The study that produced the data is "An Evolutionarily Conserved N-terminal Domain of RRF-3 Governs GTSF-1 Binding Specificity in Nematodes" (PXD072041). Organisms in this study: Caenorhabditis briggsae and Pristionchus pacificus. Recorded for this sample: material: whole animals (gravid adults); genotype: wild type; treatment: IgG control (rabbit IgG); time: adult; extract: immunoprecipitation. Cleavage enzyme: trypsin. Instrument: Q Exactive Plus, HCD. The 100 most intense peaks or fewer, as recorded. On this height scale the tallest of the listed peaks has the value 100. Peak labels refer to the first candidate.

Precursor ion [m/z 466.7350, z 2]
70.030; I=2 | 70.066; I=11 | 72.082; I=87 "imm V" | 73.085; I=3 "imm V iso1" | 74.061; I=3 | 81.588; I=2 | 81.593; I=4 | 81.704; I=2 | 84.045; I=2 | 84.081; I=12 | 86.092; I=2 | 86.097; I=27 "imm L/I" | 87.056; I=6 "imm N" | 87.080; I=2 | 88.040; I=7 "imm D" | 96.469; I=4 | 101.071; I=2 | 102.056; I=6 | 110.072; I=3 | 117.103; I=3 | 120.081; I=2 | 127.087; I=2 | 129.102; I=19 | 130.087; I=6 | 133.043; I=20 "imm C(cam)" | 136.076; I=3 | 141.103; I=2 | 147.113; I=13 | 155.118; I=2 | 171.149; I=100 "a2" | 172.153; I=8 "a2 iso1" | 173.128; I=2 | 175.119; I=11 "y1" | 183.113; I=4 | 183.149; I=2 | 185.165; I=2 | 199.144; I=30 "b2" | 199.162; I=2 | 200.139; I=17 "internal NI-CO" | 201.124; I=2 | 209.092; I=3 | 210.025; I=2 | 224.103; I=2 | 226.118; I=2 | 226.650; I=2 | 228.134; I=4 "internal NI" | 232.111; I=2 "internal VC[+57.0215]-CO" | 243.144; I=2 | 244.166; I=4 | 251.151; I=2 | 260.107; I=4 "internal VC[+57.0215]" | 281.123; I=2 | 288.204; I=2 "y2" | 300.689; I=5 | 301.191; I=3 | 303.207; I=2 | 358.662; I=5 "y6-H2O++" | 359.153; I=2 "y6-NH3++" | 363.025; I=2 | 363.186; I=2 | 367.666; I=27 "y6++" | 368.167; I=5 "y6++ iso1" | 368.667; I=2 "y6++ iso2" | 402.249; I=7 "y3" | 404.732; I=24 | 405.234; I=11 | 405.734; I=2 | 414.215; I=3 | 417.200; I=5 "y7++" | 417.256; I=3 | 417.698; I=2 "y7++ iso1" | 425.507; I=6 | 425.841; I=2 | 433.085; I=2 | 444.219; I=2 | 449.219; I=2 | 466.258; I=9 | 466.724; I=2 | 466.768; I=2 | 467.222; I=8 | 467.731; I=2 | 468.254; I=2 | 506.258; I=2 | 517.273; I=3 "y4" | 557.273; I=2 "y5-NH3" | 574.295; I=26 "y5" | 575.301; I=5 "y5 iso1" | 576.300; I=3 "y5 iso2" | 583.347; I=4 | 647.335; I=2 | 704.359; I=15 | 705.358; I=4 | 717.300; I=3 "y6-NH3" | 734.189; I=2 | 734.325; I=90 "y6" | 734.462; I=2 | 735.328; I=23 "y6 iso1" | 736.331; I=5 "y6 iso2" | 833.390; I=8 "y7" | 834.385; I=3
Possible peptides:
#1 VVC[+57.0215]GDNIR [99%]
Modifications: carbamidomethylation on C3
Formula: C37H65N13O13S
Monoisotopic mass: 931.4546 Da
Mass error: +1.0 ppm
Share of listed intensity explained: 67%
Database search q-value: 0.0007
Protein match: Tr-type G domain-containing protein (WBGene00102123, A0A2A6CSW6)
Residues: 391-398
Protein's organism: Pristionchus pacificus
Neutral mass: 931.455 Da